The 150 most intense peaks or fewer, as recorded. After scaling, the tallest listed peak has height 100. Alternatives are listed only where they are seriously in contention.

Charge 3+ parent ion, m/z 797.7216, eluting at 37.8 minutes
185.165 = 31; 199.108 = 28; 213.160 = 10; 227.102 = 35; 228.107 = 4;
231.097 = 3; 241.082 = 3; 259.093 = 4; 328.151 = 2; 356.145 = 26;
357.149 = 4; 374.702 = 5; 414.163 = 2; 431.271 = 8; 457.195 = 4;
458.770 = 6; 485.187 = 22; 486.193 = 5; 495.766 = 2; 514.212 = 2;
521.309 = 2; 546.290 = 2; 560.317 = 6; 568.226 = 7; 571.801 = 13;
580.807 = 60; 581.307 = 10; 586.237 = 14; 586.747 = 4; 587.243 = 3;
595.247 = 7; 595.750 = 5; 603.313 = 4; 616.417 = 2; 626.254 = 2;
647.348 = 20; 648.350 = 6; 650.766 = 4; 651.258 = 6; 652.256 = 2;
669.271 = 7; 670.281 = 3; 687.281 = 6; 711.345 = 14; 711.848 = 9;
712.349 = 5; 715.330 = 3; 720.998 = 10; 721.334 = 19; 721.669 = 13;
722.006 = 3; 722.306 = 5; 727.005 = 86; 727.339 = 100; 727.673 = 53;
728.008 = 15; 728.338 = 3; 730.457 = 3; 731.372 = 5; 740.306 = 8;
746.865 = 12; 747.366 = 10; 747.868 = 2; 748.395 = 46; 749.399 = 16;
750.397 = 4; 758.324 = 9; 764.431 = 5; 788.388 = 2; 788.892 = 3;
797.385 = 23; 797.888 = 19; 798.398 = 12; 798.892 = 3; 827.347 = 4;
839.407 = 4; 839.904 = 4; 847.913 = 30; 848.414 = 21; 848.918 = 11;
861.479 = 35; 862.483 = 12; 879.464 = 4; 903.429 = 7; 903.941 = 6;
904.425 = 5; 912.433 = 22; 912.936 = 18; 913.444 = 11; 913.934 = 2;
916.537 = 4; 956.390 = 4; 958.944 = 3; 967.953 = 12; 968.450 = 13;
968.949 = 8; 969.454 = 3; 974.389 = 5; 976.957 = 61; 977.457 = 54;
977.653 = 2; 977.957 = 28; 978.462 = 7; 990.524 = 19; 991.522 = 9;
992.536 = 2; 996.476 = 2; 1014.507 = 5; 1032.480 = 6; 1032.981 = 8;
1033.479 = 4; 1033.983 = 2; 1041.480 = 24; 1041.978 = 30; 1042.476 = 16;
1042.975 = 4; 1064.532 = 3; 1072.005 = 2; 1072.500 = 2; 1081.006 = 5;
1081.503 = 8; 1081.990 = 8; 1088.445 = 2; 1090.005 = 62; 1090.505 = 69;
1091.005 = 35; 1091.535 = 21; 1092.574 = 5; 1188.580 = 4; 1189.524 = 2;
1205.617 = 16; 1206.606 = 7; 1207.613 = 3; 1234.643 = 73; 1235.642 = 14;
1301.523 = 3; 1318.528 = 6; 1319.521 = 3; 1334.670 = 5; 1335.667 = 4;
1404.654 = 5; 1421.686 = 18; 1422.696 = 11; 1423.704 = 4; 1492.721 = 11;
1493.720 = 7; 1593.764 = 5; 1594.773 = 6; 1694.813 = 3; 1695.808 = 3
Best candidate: LVPEEETTASENTEITSERQK
Confidence in the match: 0.99
Modifications: none
Monoisotopic mass: 2390.1449 Da
Precursor mass error: -0.8 ppm
Bonds covered: 17 of 20
Taxon: Homo sapiens
Matched peaks:
* 185.165 = a2
* 199.108 = int(PE-CO)
* 213.160 = b2
* 227.102 = int(PE)
* 228.107 = int(PE) iso1
* 231.097 = int(ET)
* 241.082 = int(EE-H2O)
* 259.093 = int(EE)
* 356.145 = int(PEE)
* 357.149 = int(PEE) iso1
* 374.702 = y6^2+
* 431.271 = y3
* 485.187 = int(PEEE)
* 486.193 = int(PEEE) iso1
* 495.766 = y8^2+
* 546.290 = y9^2+
* 560.317 = y4
* 586.237 = int(PEEET)
* 587.243 = int(PEEET) iso1
* 603.313 = y10^2+
* 647.348 = y5
* 648.350 = y5 iso1
* 687.281 = int(PEEETT)
* 711.345 = y12^2+
* 711.848 = y12^2+ iso1
* 712.349 = y12^2+ iso2
* 727.005 = y19^3+
* 727.339 = y19^3+ iso1
* 727.673 = y19^3+ iso2
* 728.008 = y19^3+ iso3
* 731.372 = y6-NH3
* 746.865 = y13^2+
* 747.366 = y13^2+ iso1
* 747.868 = y13^2+ iso2
* 748.395 = y6
* 749.399 = y6 iso1
* 750.397 = y6 iso2
* 788.388 = y14-H2O^2+
* 788.892 = y14-H2O^2+ iso1
* 839.407 = y15-NH3^2+
* 839.904 = y15-NH3^2+ iso1
* 847.913 = y15^2+
* 848.414 = y15^2+ iso1
* 848.918 = y15^2+ iso2
* 861.479 = y7
* 862.483 = y7 iso1
* 903.429 = y16-H2O^2+
* 912.433 = y16^2+
* 912.936 = y16^2+ iso1
* 913.444 = y16^2+ iso2
* 967.953 = y17-H2O^2+
* 968.450 = y17-H2O^2+ iso1
* 968.949 = y17-H2O^2+ iso2
* 969.454 = y17-H2O^2+ iso3
* 976.957 = y17^2+
* 977.457 = y17^2+ iso1
* 977.957 = y17^2+ iso2
* 978.462 = y17^2+ iso3
* 990.524 = y8
* 991.522 = y8 iso1
* 1032.480 = y18-H2O^2+
* 1032.981 = y18-NH3^2+
* 1033.479 = y18-NH3^2+ iso1
* 1033.983 = y18-NH3^2+ iso2
* 1041.480 = y18^2+
* 1041.978 = y18^2+ iso1
* 1042.476 = y18^2+ iso2
* 1042.975 = y18^2+ iso3
* 1081.006 = y19-H2O^2+
* 1081.503 = y19-NH3^2+
* 1090.005 = y19^2+
* 1090.505 = y19^2+ iso1
* 1091.005 = y19^2+ iso2
* 1188.580 = y10-NH3
* 1205.617 = y10
* 1334.670 = y11
* 1335.667 = y11 iso1
* 1404.654 = y12-NH3
* 1421.686 = y12
* 1422.696 = y12 iso1
* 1423.704 = y12 iso2
* 1492.721 = y13
* 1493.720 = y13 iso1
* 1593.764 = y14
* 1594.773 = y14 iso1
* 1694.813 = y15
* 1695.808 = y15 iso1

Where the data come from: The specimen is from Homo sapiens. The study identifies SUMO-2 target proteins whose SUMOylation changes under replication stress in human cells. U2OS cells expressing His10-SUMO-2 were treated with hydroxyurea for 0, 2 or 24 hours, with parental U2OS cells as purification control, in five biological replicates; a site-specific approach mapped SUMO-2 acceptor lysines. Sample details: strain: U2OS; treatment: untreated; time: 0 h; extract: His10-SUMO-2 conjugate purification (denaturing). The protein sample was treated with trypsin for digestion. The spectra were recorded with HCD fragmentation.